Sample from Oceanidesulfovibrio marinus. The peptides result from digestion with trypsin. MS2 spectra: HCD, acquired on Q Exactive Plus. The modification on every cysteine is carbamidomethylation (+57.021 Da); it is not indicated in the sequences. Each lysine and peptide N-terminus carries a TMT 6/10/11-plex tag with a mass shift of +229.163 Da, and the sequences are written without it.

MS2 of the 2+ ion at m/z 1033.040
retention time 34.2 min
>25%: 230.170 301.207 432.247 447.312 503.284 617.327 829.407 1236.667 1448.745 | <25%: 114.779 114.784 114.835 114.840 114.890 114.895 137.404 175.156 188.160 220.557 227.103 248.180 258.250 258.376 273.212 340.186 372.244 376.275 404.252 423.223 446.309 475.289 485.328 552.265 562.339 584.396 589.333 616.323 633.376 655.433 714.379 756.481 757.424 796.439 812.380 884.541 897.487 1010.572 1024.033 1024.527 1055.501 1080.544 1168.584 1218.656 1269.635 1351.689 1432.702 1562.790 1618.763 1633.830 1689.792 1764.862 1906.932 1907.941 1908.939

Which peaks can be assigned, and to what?
376.275	y1 +K
447.312	y2 +A
562.339	y3 +D
633.376	y4 +A
796.439	y5 +Y
897.487	y6 +T
1010.572	y7 +I
1236.667	y9 +PE
1351.689	y10 +D
1448.745	y11 +P
1562.790	y12 +N
1633.830	y13 +A
1764.862	y14 +M
301.207	b1 +A
432.247	b2 +M
503.284	b3 +A
617.327	b4 +N
714.379	b5 +P
829.407	b6 +D
1055.501	b8 +PE
1168.584	b9 +I
1269.635	b10 +T
1432.702	b11 +Y
1618.763	b13 +AD
1689.792	b14 +A
1218.656	y9-H2O
812.380	b6-NH3
273.212	a1
404.252	a2
475.289	a3
589.333	a4
1024.033	precursor-H2O++
1024.527	precursor-NH3++
227.103	int. PE
340.186	int. PEI
552.265	int. PDPEI
230.170	cleaved tag

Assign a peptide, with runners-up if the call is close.
AMANPDPEITYADAK
Probability correct: 99%